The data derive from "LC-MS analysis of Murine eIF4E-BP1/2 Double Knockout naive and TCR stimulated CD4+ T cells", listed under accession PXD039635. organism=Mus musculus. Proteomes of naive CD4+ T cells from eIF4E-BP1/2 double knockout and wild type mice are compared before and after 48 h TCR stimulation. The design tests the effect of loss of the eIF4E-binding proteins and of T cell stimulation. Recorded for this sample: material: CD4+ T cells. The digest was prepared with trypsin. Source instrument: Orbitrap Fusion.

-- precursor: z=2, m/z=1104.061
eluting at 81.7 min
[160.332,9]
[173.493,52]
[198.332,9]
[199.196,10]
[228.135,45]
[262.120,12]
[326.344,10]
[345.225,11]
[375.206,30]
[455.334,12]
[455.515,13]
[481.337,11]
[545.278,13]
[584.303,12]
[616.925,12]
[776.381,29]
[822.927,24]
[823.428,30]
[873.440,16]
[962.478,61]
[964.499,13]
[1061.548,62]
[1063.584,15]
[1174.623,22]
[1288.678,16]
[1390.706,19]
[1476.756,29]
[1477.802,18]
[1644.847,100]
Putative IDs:
* LNFSTPASTNIVSVC(+58.01)QAAGLR (confident, 99%)
Share of listed intensity explained: 69%; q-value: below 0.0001; Species: Mus musculus; Neutral mass: 2206.107 Da
Annotated peaks: 228.135 = b(2), 262.120 = int NF, 345.225 = y(3), 375.206 = b(3), 545.278 = b(5)-18, 584.303 = int PASTNI, 776.381 = y(7), 822.927 = y(16)(2+), 823.428 = y(16)(2+) iso1, 962.478 = y(9), 1061.548 = y(10), 1174.623 = y(11), 1288.678 = y(12), 1476.756 = y(14), 1644.847 = y(16)